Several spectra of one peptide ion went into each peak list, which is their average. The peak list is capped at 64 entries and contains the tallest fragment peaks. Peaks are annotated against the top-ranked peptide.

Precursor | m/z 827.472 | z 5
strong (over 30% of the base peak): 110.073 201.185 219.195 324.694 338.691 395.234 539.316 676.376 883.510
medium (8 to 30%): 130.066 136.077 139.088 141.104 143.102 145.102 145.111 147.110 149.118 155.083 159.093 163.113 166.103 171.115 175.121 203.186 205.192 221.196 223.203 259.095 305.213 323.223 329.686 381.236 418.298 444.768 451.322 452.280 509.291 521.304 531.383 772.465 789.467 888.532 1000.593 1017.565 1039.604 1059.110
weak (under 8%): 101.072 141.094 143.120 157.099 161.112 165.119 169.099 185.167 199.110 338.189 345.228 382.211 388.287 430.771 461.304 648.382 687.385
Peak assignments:
  110.073 imm(H)
  143.120 internal-GL-CO
  155.083 internal-PG
  159.093 imm(W)
  171.115 internal-GL
  175.121 y(1)
  199.110 internal-PT
  305.213 tag ion
  329.686 b(3)-H2O 2+
  338.189 internal-SHL
  338.691 b(3) 2+
  345.228 y(3)
  382.211 internal-PGLN
  395.234 b(4) 2+
  444.768 b(5) 2+
  452.280 b(1)
  509.291 b(6) 2+
  521.304 b(2)-H2O
  539.316 b(2)
  648.382 a(3)
  676.376 b(3)
  687.385 y(6)
  772.465 y(11) 2+
  789.467 b(4)
  883.510 y(8)
  888.532 b(5)
  1000.593 internal-PGLNWK[iTRAQ8plex]
  1017.565 b(6)
  1039.604 y(22) 3+
  1059.110 y(16) 2+
Best match: [iTRAQ8plex]-FSHLVEPGLNWK[iTRAQ8plex]PTFIDEVK[iTRAQ8plex]PVNVEAVR
Conf.: 90%
Modified residues: an iTRAQ 8-plex tag on the N-terminus, an iTRAQ 8-plex tag on K12 and an iTRAQ 8-plex tag on K20 | Calculated monoisotopic mass: 4132.3241 Da | Intensity explained: 59% | Bonds covered: 12 of 27 | Source protein: Modulator of FtsH protease HflK (hflK, P0ABC7) | Stretches of unproven order: P7-K12, P13-D17, E18-K20, P21-V22, N23-E25, A26-V27

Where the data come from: In terms of species, the sample is from Escherichia coli. Peptide fragmentation: HCD.